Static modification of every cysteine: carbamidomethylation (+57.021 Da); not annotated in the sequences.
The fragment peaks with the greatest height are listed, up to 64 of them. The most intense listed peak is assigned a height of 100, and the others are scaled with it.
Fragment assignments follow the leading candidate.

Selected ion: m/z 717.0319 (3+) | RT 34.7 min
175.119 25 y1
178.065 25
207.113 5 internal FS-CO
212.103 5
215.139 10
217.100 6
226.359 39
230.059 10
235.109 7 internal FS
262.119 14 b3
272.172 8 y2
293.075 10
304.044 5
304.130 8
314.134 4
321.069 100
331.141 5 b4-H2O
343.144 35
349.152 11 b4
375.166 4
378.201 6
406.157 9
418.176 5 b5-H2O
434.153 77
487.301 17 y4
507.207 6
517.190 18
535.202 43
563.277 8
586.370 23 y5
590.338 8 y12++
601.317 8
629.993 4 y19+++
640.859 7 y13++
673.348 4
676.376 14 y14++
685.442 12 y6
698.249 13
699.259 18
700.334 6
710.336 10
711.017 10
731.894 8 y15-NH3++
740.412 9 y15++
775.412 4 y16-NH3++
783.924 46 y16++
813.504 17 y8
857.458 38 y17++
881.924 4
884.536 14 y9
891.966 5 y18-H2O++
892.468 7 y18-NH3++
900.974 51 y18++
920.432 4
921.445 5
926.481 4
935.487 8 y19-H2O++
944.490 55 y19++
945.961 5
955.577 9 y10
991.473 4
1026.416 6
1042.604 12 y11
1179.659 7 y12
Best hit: GGFSSFSQATHSAAGAVVSKPR
How sure: 99%
Other contenders: none
Molecular formula: C93H145N29O30
Calculated mass: 2148.0712 Da
Precursor mass error: +1.2 ppm
Bonds covered: 17 of 21
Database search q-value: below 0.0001
Organism: Homo sapiens
Order not fixed by the main ion series: G1-F3, G15-A16, S19-K20

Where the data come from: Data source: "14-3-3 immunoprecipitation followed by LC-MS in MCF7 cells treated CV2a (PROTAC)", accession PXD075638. The sample comes from Homo sapiens. Recorded for this sample: strain: MCF7; material: cells; extract: pan-14-3-3 immunoprecipitation. enzyme=trypsin. The mass spectrometer used was Orbitrap Exploris 480, with HCD as the fragmentation method.